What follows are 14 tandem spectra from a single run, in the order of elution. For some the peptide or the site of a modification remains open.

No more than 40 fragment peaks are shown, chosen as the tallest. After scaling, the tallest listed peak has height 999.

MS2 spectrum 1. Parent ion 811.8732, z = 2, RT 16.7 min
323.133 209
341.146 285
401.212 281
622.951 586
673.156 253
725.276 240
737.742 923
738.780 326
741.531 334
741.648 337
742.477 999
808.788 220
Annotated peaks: none made
Hits: no confident match

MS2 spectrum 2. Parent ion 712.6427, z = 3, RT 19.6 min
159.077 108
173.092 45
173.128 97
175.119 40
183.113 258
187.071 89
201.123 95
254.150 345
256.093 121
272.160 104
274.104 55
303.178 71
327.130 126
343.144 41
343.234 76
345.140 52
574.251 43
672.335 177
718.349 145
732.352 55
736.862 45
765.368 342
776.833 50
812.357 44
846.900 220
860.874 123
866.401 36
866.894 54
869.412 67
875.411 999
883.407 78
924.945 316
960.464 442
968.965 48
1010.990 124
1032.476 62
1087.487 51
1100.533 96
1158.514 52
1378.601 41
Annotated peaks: none made
Hits: no reliable match

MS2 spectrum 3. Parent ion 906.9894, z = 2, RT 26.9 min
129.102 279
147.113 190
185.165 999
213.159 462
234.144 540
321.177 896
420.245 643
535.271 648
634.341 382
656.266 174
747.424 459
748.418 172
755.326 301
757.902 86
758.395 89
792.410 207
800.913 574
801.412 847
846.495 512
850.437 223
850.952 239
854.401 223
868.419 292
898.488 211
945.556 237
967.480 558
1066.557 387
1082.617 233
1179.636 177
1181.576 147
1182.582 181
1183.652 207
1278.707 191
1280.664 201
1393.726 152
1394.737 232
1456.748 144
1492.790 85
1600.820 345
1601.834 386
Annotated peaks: none made
Hits: unassigned

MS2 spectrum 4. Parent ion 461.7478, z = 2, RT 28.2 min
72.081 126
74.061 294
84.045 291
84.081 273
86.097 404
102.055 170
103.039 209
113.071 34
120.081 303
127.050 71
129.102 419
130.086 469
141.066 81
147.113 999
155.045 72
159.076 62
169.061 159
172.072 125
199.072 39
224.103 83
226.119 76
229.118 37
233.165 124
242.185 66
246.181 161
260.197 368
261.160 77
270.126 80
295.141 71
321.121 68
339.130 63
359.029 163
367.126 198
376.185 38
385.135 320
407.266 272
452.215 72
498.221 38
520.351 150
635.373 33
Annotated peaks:
- 147.11: y1 +K
- 260.20: y2 +L
- 407.27: y3 +F
- 520.35: y4 +L
- 635.37: y5 +D
- 129.10: y1-H2O
- 130.09: y1-NH3
- 242.19: y2-H2O
- 169.06: b2-H2O
- 385.14: b4-H2O
- 498.22: b5-H2O
- 102.06: a1
- 159.08: a2
- 229.12: int(DL)
- 233.17: int(LF-CO)
- 261.16: int(LF)
- 376.19: int(DLF)
- 74.06: imm T
- 84.05: imm E-H2O
- 84.08: imm K-NH3
- 86.10: imm L/I
- 120.08: imm F
Hits: {"EGTDLFLK": "95%"}
PTMs: none; Residues the ladder does not order: E1-T3

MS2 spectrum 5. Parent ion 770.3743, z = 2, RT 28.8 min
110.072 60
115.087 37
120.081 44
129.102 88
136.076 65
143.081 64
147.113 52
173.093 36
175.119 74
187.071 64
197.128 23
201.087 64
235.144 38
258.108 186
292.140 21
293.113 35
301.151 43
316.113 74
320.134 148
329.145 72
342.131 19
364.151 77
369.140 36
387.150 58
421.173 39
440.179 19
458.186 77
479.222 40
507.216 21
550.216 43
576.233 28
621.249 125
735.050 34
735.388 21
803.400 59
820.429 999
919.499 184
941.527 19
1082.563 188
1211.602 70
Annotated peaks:
- 175.12: y1 +R
- 919.50: y7
- 1082.56: y8 +Y
- 1211.60: y9 +E
- 329.15: b3 +DNV
- 458.19: b4 +E
- 621.25: b5 +Y
- 440.18: b4-H2O
- 301.15: a3
- 120.08: imm F
- 136.08: imm Y
Hits: {"DNVEYPDFEKKR": "70%", "none of these": "30%"}

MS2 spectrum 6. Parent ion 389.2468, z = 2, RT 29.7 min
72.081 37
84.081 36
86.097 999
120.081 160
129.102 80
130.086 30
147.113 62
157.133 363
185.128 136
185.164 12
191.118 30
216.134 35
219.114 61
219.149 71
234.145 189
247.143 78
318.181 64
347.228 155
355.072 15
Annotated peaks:
- 147.11: y1 +K
- 234.15: y2 +S
- 347.23: y3 +L
- 185.13: b2 +LA
- 129.10: y1-H2O
- 130.09: y1-NH3
- 216.13: y2-H2O
- 157.13: a2
- 191.12: int(AF-CO)
- 219.11: int(AF)
- 219.15: int(FV-CO)
- 247.14: int(FV)
- 318.18: int(AFV)
- 72.08: imm V
- 84.08: imm K-NH3
- 86.10: imm L/I
- 120.08: imm F
Hits: {"LAFVLSK": "60%", "none of these": "40%"}

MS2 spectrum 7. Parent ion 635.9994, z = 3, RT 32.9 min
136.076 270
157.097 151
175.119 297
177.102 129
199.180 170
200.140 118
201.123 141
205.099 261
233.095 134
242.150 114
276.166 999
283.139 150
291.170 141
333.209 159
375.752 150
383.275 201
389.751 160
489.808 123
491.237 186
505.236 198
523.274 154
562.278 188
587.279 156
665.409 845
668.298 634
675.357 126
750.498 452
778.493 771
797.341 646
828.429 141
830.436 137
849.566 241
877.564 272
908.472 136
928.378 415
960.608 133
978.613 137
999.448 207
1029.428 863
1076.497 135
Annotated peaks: none made
Hits: none found

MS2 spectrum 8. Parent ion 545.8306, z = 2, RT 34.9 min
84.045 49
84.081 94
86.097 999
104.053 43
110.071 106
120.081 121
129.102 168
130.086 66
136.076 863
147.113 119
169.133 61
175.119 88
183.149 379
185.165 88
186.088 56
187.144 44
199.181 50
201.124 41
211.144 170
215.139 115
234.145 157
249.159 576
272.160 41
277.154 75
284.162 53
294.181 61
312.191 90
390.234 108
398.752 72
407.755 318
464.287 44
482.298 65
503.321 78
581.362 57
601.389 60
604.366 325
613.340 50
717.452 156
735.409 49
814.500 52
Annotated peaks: none made
Hits: unidentified

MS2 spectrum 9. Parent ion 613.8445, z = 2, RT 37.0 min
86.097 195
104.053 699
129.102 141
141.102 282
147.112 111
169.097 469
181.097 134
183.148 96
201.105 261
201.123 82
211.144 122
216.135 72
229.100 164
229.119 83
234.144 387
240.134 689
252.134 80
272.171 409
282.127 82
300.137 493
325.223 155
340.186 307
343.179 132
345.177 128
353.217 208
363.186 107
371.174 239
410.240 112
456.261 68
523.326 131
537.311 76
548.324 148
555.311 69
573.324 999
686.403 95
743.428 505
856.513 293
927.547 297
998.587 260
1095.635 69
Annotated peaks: none made
Hits: none found

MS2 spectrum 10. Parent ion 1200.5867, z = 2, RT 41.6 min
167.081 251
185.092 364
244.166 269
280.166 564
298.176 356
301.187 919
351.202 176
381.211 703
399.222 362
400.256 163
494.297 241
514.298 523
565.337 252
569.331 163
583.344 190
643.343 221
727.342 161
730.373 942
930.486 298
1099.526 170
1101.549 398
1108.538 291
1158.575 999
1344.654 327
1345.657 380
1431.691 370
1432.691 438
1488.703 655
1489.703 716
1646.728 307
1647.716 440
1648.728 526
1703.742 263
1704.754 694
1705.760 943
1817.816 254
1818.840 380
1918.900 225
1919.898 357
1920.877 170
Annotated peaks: none made
Hits: not identified

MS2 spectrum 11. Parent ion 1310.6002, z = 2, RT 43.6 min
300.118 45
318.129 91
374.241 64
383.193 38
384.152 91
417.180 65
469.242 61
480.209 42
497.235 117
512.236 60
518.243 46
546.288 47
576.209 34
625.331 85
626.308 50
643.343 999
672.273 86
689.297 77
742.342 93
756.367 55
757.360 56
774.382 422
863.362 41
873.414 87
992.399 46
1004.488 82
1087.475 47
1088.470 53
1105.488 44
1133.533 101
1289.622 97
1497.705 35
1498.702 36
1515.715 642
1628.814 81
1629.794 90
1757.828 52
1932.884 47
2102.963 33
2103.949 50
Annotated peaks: none made
Hits: no peptide assigned

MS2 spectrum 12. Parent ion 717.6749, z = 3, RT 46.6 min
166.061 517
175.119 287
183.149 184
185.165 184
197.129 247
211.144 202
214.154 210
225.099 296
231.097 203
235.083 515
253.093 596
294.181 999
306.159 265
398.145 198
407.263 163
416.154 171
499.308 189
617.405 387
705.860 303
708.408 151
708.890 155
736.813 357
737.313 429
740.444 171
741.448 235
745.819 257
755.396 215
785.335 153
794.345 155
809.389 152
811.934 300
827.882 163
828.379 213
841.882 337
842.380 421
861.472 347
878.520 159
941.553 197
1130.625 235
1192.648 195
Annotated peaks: none made
Hits: unknown

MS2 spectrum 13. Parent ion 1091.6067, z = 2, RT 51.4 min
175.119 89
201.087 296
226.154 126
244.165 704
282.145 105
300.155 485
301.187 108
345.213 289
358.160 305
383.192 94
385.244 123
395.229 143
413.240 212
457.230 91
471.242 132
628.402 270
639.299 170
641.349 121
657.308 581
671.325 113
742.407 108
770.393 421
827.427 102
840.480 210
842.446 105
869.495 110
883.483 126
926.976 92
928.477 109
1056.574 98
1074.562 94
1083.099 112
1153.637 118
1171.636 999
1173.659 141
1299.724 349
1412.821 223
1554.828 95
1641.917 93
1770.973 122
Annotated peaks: none made
Hits: unassigned

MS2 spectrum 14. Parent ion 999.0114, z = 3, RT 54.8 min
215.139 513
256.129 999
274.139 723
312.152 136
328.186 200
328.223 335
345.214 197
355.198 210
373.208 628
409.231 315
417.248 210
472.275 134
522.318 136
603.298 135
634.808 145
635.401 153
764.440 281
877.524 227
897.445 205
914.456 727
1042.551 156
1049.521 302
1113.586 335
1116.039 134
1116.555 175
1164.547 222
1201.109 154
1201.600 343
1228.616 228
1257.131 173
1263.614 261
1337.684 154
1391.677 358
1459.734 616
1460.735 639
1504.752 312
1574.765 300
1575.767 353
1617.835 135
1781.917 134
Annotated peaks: none made
Hits: no peptide assigned

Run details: The biological material was derived from Salmonella enterica subsp. enterica serovar Cerro. Pull-down of proteins from Salmonella enterica serovar Cerro 87 lysate using biotinylated DNA probes with or without phosphorothioate (PT) modification. The design compares proteins bound to the PT-modified probe (B12) with those bound to the non-PT probe (B34), which has the same sequence. The sample: strain: Cerro 87; material: cell lysate pull-down; medium: LB; treatment: PT-modified DNA probe B12 pull-down. Digestion: trypsin. The peptides were measured on Q Exactive.